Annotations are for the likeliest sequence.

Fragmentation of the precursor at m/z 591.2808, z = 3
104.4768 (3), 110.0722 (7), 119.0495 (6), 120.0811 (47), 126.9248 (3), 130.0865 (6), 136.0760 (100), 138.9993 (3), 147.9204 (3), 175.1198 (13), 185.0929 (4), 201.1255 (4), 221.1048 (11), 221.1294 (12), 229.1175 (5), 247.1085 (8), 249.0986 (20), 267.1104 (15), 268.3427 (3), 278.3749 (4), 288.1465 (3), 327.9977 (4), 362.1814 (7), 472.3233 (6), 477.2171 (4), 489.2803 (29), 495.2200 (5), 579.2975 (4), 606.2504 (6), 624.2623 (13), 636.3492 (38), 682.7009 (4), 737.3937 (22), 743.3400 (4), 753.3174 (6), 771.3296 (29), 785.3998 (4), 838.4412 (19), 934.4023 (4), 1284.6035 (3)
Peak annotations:
175.1198,y1
489.2803,y4
636.3492,y5
737.3937,y6
838.4412,y7
267.1104,b2
495.2200,b4
624.2623,b5
771.3296,b6
934.4023,b7
249.0986,b2-H2O
362.1814,b3-H2O
477.2171,b4-H2O
606.2504,b5-H2O
753.3174,b6-H2O
743.3400,a6
201.1255,int LD-CO
229.1175,int LD
110.0722,immonium H
120.0811,immonium F
136.0760,immonium Y
Likeliest peptide: EHLDEFYTTFSNIR - firm
Chemical formula: C80H114N20O26
Calculated monoisotopic mass: 1770.8213 Da
Explained intensity: 81%
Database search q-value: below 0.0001
From protein: Homoserine O-acetyltransferase (metAA, P54167)
Organism: Bacillus subtilis
Observed mass: 1770.821 Da
Residues the ladder does not order: E1-H2, L3-D4, S11-I13

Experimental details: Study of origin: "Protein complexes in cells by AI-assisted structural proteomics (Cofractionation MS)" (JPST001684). This one is from Bacillus subtilis subsp. subtilis str. 168. Conditions of this sample: strain: 168. Enzymatic digestion was performed using trypsin. Instrument for these spectra: Q Exactive.